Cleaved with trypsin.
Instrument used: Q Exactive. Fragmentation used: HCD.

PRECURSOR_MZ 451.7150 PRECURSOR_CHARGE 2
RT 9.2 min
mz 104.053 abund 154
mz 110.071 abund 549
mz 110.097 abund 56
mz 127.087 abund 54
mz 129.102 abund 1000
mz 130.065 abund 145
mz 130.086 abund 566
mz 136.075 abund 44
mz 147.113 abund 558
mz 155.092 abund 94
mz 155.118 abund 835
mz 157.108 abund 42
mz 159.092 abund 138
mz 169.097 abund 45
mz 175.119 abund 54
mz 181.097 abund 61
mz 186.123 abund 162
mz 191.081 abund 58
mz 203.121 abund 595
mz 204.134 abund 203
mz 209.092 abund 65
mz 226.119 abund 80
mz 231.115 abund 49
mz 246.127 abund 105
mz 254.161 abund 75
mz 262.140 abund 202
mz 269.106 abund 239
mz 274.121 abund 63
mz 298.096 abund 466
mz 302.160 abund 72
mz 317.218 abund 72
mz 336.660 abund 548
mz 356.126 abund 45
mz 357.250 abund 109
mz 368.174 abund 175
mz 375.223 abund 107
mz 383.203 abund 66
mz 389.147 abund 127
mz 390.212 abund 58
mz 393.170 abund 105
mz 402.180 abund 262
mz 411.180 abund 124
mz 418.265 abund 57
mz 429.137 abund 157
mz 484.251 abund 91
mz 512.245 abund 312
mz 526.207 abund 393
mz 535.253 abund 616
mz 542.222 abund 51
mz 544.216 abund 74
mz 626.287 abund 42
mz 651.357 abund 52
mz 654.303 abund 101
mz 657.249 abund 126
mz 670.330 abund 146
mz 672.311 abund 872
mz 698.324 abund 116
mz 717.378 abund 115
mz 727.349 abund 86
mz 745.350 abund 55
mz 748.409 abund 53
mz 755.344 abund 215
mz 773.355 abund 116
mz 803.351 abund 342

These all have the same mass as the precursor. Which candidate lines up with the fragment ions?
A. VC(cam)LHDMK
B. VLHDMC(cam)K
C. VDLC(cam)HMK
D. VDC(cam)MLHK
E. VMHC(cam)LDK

Option E: VMHC(cam)LDK.

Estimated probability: 0.99
Peak assignments:
104.05 imm(M)
110.07 imm(H)
129.10 y1-H2O
130.09 y1-NH3
147.11 y1
203.12 a2
231.12 b2
246.13 int(C(cam)L-CO)
262.14 y2
269.11 int(MH)
274.12 int(C(cam)L)
298.10 int(HC(cam))
336.66 y5 2+
368.17 b3
375.22 y3
389.15 int(C(cam)LD)
393.17 y6-H2O 2+
402.18 y6 2+
411.18 int(HC(cam)L)
429.14 int(MHC(cam))
526.21 int(HC(cam)LD)
535.25 y4
542.22 int(MHC(cam)L)
654.30 y5-H2O
672.31 y5
803.35 y6
Likely also present: RPEEWGK, charge 2, m/z 451.23; its peaks: y2 204.13, b2 254.16, b3 383.20, y3 390.21, b4 512.25, b5 698.32, y6 745.35, b6 755.34